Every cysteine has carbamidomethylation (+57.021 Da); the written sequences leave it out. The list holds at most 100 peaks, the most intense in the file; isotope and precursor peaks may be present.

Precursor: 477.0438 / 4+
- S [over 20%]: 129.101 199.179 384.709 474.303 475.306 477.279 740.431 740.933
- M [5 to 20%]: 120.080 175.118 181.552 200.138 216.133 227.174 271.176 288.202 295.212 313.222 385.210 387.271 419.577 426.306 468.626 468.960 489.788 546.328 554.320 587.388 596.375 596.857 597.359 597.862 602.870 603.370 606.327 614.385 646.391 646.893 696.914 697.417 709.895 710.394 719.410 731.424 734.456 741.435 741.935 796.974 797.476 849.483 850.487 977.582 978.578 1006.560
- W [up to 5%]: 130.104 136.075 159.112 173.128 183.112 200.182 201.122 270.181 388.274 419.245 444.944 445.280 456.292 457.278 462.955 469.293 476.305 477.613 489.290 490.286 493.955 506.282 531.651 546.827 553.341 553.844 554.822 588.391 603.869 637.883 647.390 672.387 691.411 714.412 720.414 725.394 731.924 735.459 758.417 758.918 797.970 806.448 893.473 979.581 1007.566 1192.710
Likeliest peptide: AKLISTVSKKDFISVLR (confidence 0.99)
Modifications: none; Backbone bonds with an ion: 15 of 16; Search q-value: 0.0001
Fragment assignments: 474.30: y_4, 740.43: y_13++, 740.93: y_13++ M+1, 199.18: int. LI-CO, 475.31: y_4 M+1, 596.86: y_10++, 849.48: y_7, 288.20: y_2, 597.36: y_10++ M+1, 741.44: y_13++ M+2, 200.14: b_2, 387.27: y_3, 977.58: y_8, 120.08: imm F, 175.12: y_1, 646.39: y_11++, 978.58: y_8 M+1, 587.39: y_5, 646.89: y_11++ M+1, 734.46: y_6, 227.17: int. LI, 313.22: b_3, 216.13: int. SK, 850.49: y_7 M+1, 697.42: y_12++ M+1, 614.39: b_6, 741.94: y_13++ M+3, 796.97: y_14++, 797.48: y_14++ M+1, 696.91: y_12++, 597.86: y_10++ M+2, 271.18: y_2-NH3, 731.42: y_13-H2O++, 295.21: b_3-H2O, 596.38: b_6-H2O, 426.31: b_4, 553.34: y_9++, 979.58: y_8 M+2, 457.28: y_4-NH3, 173.13: int. IS-CO, 647.39: y_11++ M+2, 489.29: y_8++, 476.31: y_4 M+2, 200.18: int. LI-CO M+1, 731.92: y_13-H2O++ M+1, 588.39: y_5 M+1, 1192.71: y_10, 493.96: y_13+++, 456.29: y_4-H2O, 531.65: y_14+++, 201.12: int. IS, 388.27: y_3 M+1, 183.11: b_2-NH3, 735.46: y_6 M+1, 637.88: y_11-NH3++, 553.84: y_9++ M+1

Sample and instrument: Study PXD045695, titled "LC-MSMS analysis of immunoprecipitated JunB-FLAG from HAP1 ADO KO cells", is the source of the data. Species of origin: Homo sapiens. Flag-Trap immunoprecipitation of JUNB-FLAG, on-bead reduction (DTT), alkylation (chloroacetamide), overnight Arg-C digestion, C18 desalting; nanoLC (Ultimate 3000, EASY-spray) coupled to Orbitrap Eclipse, label-free DDA. Conditions of this sample: strain: HAP1; material: cells; genotype: ADO knockout, transfected with JUNB-FLAG plasmid; health: chronic myelogenous leukemia derived cell line; treatment: non-targeting control siRNA; dose: 25 nM siRNA; medium: IMDM; extract: JUNB-FLAG immunoprecipitation (Flag-Trap), Arg-C digest. Acquired on Orbitrap Eclipse with HCD.